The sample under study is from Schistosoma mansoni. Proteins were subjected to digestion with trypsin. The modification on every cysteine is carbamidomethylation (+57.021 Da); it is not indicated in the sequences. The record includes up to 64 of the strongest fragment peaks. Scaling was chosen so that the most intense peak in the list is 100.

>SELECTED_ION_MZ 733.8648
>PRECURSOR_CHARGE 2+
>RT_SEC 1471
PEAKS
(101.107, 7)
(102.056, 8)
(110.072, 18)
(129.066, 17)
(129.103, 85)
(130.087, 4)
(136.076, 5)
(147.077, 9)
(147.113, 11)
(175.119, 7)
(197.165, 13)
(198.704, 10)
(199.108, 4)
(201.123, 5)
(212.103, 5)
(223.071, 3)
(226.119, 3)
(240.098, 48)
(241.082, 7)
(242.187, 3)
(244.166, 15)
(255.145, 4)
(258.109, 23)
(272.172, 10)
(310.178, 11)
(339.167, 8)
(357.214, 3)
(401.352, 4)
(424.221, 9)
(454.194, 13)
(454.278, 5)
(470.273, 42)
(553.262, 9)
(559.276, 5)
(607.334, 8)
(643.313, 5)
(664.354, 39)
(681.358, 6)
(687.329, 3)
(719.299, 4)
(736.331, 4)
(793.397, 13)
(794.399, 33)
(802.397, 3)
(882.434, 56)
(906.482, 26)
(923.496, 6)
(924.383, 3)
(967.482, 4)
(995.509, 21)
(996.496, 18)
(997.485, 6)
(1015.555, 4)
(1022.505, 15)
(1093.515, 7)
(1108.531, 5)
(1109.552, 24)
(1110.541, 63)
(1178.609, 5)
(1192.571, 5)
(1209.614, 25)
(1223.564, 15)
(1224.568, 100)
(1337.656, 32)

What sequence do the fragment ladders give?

Given a precursor m/z of 733.8648 and a charge of 2+, the neutral mass equals 1465.715 Da.

Take water plus a proton (19.018) as the start and read the y series from the C-terminus:
y1 147.113: +128.095 = K
y2 310.178: +163.065 = Y
y3 424.221: +114.043 = N
y4 553.262: +129.041 = E
y5 681.358: +128.096 = K
y7 882.434: +201.076 = a gap that fits N + S (order open)
y8 995.509: +113.075 = L/I
y9 1110.541: +115.032 = D
y10 1209.614: +99.073 = V
y11 1337.656: +128.042 = Q
Delta (MH+ - last y): 129.07 = E

Reading, N- to C-terminus: EQVDL<gap 201.076>KENYK (unresolved stretches are given as masses). Each L may be isoleucine.

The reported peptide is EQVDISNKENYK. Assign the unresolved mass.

201.076 Da is SN, whose residues add up to 201.075.
Calculated mass 1465.705 Da; observed 1465.715 Da.

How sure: 90%
Peak labels: 101.107: imm. K, 102.056: a1, 129.103: y1-H2O, 130.087: y1-NH3, 136.076: imm. Y, 147.113: y1, 240.098: b2-H2O, 241.082: b2-NH3, 258.109: b2, 310.178: y2, 339.167: b3-H2O, 424.221: y3, 454.194: b4-H2O, 553.262: y4, 681.358: y5, 882.434: y7, 995.509: y8, 1093.515: y9-NH3, 1110.541: y9, 1209.614: y10, 1337.656: y11
Apparently also in the isolation window: KIDSDLEGHPTPR (2+, m/z 732.88): 175.119: y1, 242.187: b2, 272.172: y2, 357.214: b3, 470.273: y4, 559.276: b5, 607.334: y5, 664.354: y6, 793.397: y7, 906.482: y8, 1223.564: y11